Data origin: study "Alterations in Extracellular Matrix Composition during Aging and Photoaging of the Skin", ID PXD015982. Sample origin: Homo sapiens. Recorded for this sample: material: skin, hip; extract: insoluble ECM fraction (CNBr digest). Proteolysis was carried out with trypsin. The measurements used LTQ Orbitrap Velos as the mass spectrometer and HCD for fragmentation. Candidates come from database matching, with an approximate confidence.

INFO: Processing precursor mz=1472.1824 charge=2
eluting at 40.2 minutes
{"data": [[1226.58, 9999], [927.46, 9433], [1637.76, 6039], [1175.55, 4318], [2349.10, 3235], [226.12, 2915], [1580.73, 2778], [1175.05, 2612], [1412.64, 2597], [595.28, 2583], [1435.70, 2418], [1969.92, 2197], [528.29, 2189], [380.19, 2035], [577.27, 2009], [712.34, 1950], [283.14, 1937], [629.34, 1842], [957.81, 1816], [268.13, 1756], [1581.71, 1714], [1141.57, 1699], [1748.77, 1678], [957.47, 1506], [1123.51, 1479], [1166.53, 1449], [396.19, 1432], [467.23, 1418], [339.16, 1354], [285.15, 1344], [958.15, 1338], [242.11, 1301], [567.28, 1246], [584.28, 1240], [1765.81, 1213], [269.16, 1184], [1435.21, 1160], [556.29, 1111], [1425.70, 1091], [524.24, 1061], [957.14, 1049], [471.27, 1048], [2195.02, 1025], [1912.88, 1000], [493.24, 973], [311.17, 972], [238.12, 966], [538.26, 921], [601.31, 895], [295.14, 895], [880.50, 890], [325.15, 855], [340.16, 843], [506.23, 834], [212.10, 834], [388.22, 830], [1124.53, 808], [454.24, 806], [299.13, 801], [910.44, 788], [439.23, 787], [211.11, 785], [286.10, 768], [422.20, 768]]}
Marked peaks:
471.27 → y(5)
528.29 → y(6)
629.34 → y(7)
927.46 → y(10)
1226.58 → y(13)
1412.64 → y(15)
1580.73 → y(17)
1637.76 → y(18)
1765.81 → y(19)
1912.88 → y(20)
1969.92 → y(21)
2195.02 → y(23)
2349.10 → y(25)
1175.05 → y(25)++
268.13 → b(3)
325.15 → b(4)
396.19 → b(5)
467.23 → b(6)
524.24 → b(7)
595.28 → b(8)
454.24 → y(5)-NH3
910.44 → y(10)-NH3
1748.77 → y(19)-NH3
1166.53 → y(25)-NH3++
506.23 → b(7)-H2O
577.27 → b(8)-H2O
439.23 → a(6)
567.28 → a(8)
211.11 → int. PP[Oxidation]
226.12 → int. PQ
242.11 → int. P[Oxidation]GA
283.14 → int. GPQ
299.13 → int. P[Oxidation]GQ
339.16 → int. PP[Oxidation]GA
340.16 → int. GPQG
380.19 → int. PGPQ
584.28 → int. PGPQGF
1175.55 → y(25)++ iso1
Shortlist:
1. GPP[Oxidation]GAAGAPGPQGFQGPAGEP[Oxidation]GEP[Oxidation]GQTGPAGAR 70%
2. something else 30%
Measured neutral mass: 2942.350 Da